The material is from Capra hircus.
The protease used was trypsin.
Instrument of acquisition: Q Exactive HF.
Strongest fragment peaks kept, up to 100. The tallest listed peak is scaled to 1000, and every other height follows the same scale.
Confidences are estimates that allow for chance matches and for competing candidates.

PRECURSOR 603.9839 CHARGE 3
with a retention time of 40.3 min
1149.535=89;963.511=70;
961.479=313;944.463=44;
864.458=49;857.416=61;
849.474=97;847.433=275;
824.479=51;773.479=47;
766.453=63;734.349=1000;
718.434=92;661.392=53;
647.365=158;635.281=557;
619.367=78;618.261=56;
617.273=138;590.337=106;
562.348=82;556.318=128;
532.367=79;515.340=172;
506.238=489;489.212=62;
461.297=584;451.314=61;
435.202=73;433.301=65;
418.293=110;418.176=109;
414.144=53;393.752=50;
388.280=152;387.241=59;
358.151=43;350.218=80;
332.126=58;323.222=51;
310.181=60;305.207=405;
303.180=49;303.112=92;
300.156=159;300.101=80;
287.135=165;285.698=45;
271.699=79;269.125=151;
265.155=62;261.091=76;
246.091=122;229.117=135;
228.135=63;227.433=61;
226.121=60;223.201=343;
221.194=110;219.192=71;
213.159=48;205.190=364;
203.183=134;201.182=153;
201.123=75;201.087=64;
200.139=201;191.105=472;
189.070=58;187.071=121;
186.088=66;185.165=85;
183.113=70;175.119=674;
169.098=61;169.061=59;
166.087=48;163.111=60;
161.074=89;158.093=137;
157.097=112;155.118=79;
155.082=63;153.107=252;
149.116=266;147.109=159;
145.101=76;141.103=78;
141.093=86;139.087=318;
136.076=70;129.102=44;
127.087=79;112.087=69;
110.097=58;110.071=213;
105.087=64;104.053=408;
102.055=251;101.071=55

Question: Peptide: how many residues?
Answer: It has 13 residues.

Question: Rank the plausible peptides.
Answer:
1. VK[iTRAQ8plex]EGMNIVEAMER	confident

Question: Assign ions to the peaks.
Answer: y1 175.119, y3 435.202, y4 506.238, y5 635.281, y6 734.349, y7 847.433, y8 961.479, y10 1149.535, b2 532.367, b4 718.434, b5 849.474, b6 963.511, y1-NH3 158.093, y2-NH3 287.135, y3-NH3 418.176, y4-NH3 489.212, y5-H2O 617.273, y5-NH3 618.261, int VEA 300.156, int GMN 303.112, int EAM 332.126, int K[iTRAQ8plex]EG 619.367, E immonium 102.055, M immonium 104.053, R-NH3 immonium 112.087

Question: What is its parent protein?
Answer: Peptidyl-prolyl cis-trans isomerase (PPIA, A0A452FNS1), residues 132 to 144 (not unique: other genes encoding it, 2).

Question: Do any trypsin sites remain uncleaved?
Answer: Missed cleavage count: 1; located after K2.